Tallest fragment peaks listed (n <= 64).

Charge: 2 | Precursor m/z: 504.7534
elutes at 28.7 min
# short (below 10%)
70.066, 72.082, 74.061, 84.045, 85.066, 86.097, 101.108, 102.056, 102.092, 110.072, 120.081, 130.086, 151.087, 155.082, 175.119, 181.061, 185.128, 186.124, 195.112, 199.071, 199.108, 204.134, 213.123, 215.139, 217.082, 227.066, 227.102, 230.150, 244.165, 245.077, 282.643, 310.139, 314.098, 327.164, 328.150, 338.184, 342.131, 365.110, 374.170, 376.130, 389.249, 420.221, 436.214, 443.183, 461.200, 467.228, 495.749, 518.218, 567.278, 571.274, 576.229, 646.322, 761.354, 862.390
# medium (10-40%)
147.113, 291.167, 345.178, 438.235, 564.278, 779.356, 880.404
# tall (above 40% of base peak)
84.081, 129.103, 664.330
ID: KTDPEFSGK (confident)
Modifications: none | Formula: C44H69N11O16 | Monoisotopic mass: 1007.4924 Da | Error: -0.1 ppm | Explained intensity: 79% | Bonds covered: 8 of 8 | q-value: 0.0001 | Source protein: G protein-regulated inducer of neurite outgrowth 1 (Gprin1, Q3UNH4) | Protein positions: 246-254 | Taxon: Mus musculus | Observed mass: 1007.492 Da | Order not shown by the fragments: none
Matched peaks:
imm P: 70.066
imm T: 74.061
imm E-H2O: 84.045
imm K-NH3: 84.081
a1: 101.108
imm E: 102.056
imm F: 120.081
y1-H2O: 129.103
y1-NH3: 130.086
y1: 147.113
y2-H2O: 186.124
y2: 204.134
b2-NH3: 213.123
b2: 230.150
y3: 291.167
b3-H2O: 327.164
b3-NH3: 328.150
DPE internal: 342.131
b3: 345.178
PEF internal: 374.170
y4-H2O: 420.221
y4: 438.235
PEFS internal: 461.200
prec-H2O²⁺: 495.749
y5: 567.278
b5: 571.274
y6-H2O: 646.322
y6: 664.330
y7-H2O: 761.354
y7: 779.356
b8: 862.390
y8: 880.404

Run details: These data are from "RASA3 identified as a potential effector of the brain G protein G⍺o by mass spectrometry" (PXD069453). Origin (species): Mus musculus. The study asks whether activated Gαo directly binds effector proteins in the brain. Gαo complexes were immunopurified from mouse brain lysates pretreated with GDP or GTPγS, with control IgG immunoprecipitations as negative controls, in triplicate, and analysed by LC-MS/MS to find proteins enriched with active Gαo. Proteins were subjected to digestion with trypsin. MS used: Q Exactive Plus.